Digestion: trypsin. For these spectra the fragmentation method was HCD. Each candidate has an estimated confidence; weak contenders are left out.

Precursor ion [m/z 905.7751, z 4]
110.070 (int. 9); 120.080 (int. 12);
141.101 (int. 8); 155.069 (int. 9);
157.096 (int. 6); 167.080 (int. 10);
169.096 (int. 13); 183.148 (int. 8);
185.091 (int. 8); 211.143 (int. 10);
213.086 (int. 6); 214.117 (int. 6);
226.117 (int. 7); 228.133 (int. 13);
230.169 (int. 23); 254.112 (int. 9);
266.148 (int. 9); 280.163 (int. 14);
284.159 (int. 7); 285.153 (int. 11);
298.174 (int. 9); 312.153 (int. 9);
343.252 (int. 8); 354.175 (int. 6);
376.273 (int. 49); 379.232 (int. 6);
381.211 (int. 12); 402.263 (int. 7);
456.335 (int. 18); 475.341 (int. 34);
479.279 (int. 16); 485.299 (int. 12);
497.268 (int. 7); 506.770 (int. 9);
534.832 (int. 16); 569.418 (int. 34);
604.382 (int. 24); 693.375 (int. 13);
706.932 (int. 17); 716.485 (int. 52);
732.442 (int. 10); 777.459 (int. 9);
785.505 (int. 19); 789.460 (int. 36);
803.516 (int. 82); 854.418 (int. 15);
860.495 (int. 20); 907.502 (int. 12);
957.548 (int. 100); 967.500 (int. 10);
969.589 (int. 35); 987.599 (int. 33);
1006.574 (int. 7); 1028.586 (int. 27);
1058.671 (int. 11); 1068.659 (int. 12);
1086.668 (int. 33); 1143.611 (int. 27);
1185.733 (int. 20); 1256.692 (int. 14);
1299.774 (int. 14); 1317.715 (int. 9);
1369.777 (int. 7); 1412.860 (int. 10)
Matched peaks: y7 957.55 | b5 803.52 | b4 716.49 | y1 376.27 | y5 789.46 | b7-H2O 969.59 | y2 475.34 | b3 569.42 | b8 1086.67 | b7 987.60 | y8 1028.59 | y9 1143.61 | y3 604.38 | cleaved tag 230.17 | y6 860.50 | b9 1185.73 | b5-H2O 785.51 | b2 456.34 | y7++ 479.28 | y10 1256.69 | b10 1299.77 | internal PLS-H2O 280.16 | internal AP 169.10 | internal NL 228.13 | b8-H2O 1068.66 | F immonium 120.08 | a8 1058.67 | internal NLG 285.15 | y4 732.44 | b11 1412.86 | internal SP-H2O 167.08 | internal PL 211.14 | internal PLS 298.17 | internal PSV-H2O 266.15 | b1 343.25 | internal AP-CO 141.10 | internal PL-CO 183.15 | internal SP 185.09 | y11 1369.78 | internal PSVVN 497.27 | internal PAG 226.12 | internal PSV 284.16 | internal PAGQ 354.18 | internal VN 214.12 | internal VG 157.10
Shortlist:
1. (tmt)-LLLFSPSVVNLGTPLSVGVQLLDAPAGQEVK(tmt), probability 99%
Mods: a TMT 6/10/11-plex tag on the N-terminus and a TMT 6/10/11-plex tag on K31
Formula: C161[13C]8H281N37[15N]2O47
Error: -8.1 ppm
Intensity explained: 83%
Backbone bonds with an ion: 21 of 30
Residues the ladder does not order: P6-S7, G12-Q20